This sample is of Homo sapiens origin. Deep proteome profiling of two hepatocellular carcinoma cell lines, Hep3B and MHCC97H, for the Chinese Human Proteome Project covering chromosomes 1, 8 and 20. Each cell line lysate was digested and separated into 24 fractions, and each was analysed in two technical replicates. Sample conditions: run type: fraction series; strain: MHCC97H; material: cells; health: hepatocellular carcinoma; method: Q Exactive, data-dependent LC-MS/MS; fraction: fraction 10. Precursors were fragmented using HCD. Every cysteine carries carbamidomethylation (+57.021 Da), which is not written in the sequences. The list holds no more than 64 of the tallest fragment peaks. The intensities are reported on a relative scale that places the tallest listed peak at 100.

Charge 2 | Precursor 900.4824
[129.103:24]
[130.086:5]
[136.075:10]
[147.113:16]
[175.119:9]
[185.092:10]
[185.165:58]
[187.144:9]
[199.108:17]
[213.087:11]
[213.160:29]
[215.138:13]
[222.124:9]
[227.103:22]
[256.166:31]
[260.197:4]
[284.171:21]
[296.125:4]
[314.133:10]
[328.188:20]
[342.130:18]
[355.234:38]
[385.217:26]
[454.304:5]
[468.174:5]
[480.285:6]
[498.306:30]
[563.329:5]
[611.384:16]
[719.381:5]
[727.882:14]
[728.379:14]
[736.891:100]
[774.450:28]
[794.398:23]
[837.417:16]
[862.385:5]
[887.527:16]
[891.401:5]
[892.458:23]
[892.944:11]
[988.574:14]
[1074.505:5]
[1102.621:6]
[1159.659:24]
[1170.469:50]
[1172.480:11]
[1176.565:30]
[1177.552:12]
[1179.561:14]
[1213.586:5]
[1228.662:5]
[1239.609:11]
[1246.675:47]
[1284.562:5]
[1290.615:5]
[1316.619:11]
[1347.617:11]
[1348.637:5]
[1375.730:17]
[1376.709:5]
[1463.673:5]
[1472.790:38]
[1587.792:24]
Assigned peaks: y13^2 736.891; a2 185.165; y11 1246.675; y13 1472.790; y4 498.306; b2 213.160; y6 774.450; y3 385.217; y1-18 129.103; y10 1159.659; y14 1587.792; y14^2 794.398; internal PE 227.103; y2 284.171; b3 328.188; internal DPE 342.130; internal PE-28 199.108; y12 1375.730; y1 147.113; y7 887.527; y5 611.384; y13-17^2 728.379; y8 988.574; y13-18^2 727.882; internal TL 215.138; internal DP 213.087; internal DP-28 185.092; immonium Y 136.075; internal PES 314.133; internal TL-28 187.144; y9 1102.621; y4-18 480.285; y1-17 130.086; y11-18 1228.662; internal PES-18 296.125
Leading candidate: VIDPESGNTLYILTHK
Match confidence: 99%
Next best: none found
PTMs: none
Monoisotopic mass: 1798.9465 Da
Mass error: +2.1 ppm
Matched intensity: 68%
Organism: Homo sapiens
Measured neutral mass: 1798.950 Da
Order not shown by the fragments: V1-I2